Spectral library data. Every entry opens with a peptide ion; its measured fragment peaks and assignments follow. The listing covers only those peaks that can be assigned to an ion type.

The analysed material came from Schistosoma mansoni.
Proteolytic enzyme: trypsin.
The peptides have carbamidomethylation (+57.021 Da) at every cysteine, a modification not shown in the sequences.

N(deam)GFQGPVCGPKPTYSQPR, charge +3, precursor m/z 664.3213
-----
#1 [155.0817 129] "GP internal"
#2 [173.0559 44] "b2"
#3 [175.1190 31] "y1"
#4 [226.1551 216] "PK internal"
#5 [254.1498 40] "GPV internal"
#6 [272.1715 73] "y2"
#7 [276.1342 86] "FQ internal"
#8 [283.1767 78] "GPK internal"
#9 [292.1294 80] "a3"
#10 [302.1133 57] "b3-H2O"
#11 [320.1244 79] "b3"
#12 [357.1595 32] "PVC internal"
#13 [414.1813 32] "GPVC internal"
#14 [443.2068 53] "CGPK internal"
#15 [487.2619 72] "y4"
#16 [650.3267 59] "y5"
#17 [751.3809 55] "y6"
#18 [848.4266 999] "y7"
#19 [976.5247 64] "y8"
#20 [1073.5743 347] "y9"
#21 [1130.5947 493] "y10"
#22 [1273.6042 66] "y11-NH3"
#23 [1290.6255 345] "y11"
#24 [1389.6956 84] "y12"
#25 [1486.7448 100] "y13"
#26 [1543.7678 307] "y14"
#27 [1654.8004 104] "y15-NH3"
-----
How sure: fairly high